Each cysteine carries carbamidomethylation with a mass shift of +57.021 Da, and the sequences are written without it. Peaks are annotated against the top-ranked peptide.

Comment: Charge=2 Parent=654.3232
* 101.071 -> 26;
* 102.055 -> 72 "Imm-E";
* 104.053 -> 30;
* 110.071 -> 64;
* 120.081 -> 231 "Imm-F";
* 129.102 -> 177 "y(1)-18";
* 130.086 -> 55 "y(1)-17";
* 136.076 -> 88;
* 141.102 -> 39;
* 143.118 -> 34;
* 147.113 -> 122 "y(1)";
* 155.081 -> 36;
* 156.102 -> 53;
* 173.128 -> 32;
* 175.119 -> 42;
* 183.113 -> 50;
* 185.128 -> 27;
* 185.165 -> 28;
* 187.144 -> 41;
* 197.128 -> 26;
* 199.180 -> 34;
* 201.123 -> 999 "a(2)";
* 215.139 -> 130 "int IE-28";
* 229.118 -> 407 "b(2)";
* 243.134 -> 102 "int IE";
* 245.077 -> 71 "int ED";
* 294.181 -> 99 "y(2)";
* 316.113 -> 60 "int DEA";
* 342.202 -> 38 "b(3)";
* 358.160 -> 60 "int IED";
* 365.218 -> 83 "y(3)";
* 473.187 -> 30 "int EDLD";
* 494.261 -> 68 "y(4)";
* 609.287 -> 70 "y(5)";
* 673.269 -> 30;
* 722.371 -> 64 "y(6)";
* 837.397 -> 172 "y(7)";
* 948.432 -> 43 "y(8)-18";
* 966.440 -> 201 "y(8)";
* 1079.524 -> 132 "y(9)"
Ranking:
  DIIEDLDEAFK - 0.99
Formula: C58H90N12O22; Error: +2.0 ppm; Protein: L-methionine gamma-lyase (mgl_2, C7GAZ7); Protein's organism: Roseburia intestinalis; Order taken from the database: D1-I2

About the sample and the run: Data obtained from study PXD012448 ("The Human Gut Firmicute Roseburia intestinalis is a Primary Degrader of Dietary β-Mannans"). Source species: Roseburia intestinalis L1-82. Mid-exponential cultures; bead-beating lysis, TCA precipitation, SDS-PAGE cut into five slices, in-gel tryptic digestion, C18 ZipTip desalting; nanoLC-MS/MS on Q Exactive; MaxQuant label-free quantification. The sample: strain: L1-82; genome: PRJNA30005; medium: YCFA with 0.5% glucose; time: mid-exponential phase. The protease here was trypsin. Acquisition: HCD on Q Exactive.